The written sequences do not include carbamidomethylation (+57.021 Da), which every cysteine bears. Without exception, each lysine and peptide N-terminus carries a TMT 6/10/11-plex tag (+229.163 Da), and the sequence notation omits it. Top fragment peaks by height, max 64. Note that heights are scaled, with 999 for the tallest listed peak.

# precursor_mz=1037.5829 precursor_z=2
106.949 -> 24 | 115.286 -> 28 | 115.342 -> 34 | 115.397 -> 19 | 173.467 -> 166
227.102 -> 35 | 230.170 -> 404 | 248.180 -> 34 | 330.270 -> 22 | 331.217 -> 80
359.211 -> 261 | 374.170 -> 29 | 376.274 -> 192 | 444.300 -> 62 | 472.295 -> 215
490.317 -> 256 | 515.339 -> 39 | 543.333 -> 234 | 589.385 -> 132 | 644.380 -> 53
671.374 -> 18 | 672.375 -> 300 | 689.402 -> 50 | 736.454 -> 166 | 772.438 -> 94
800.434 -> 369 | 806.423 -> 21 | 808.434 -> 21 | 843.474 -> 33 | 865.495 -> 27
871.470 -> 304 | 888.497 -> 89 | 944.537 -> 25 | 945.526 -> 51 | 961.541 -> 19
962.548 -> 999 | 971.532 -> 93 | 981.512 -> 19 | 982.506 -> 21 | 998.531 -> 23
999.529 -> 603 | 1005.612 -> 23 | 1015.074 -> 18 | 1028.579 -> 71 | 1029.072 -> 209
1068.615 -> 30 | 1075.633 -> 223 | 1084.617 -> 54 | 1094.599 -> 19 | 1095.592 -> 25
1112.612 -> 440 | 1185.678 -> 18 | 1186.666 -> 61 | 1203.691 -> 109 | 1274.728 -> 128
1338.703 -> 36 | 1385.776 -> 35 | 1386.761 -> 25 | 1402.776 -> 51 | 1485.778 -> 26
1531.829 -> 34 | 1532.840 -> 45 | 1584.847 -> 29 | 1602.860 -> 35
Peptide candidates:
* ELAEQAQLPEFVNK, 99%
Elemental formula: C88[13C]8H154N20[15N]2O28; Monoisotopic mass: 2073.1512 Da; Error: +0.0 ppm; Share of listed intensity explained: 91%; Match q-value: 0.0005; Protein: Citrate synthase (CTHT_0010810, G0S0Q0); Position in protein: 143-156; Protein's organism: Chaetomium thermophilum; Observed mass: 2073.151 Da
Peak labels:
mz,ion
227.102,internal PE
230.170,whole tag
331.217,a1+
359.211,b1+
374.170,internal PEF
376.274,y1+
444.300,a2+
472.295,b2+
490.317,y2+
515.339,a3+
543.333,b3+
589.385,y3+
644.380,a4+
672.375,b4+
736.454,y4+
772.438,a5+
800.434,b5+
843.474,a6+
865.495,y5+
871.470,b6+
944.537,y6-H2O+
945.526,y6-NH3+
962.548,y6+
971.532,a7+
981.512,b7-H2O+
982.506,b7-NH3+
999.529,b7+
1028.579,prec-H2O++
1029.072,prec-NH3++
1075.633,y7+
1084.617,a8+
1094.599,b8-H2O+
1095.592,b8-NH3+
1112.612,b8+
1185.678,y8-H2O+
1186.666,y8-NH3+
1203.691,y8+
1274.728,y9+
1338.703,b10+
1402.776,y10+
1485.778,b11+
1531.829,y11+
1532.840,y11+ M+1
1584.847,b12+
1602.860,y12+

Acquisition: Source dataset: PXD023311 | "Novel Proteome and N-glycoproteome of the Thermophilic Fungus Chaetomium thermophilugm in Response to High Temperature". Taxonomy: Thermochaetoides thermophila. Recorded for this sample: strain: CGMCC 3.17990; material: mycelium; medium: CCM medium; time: 3 days growth; temperature: 30, 50 and 55 °C mixed in one TMT set; fraction: 16. Digestion: trypsin. Spectra were recorded on Q Exactive Plus using HCD fragmentation.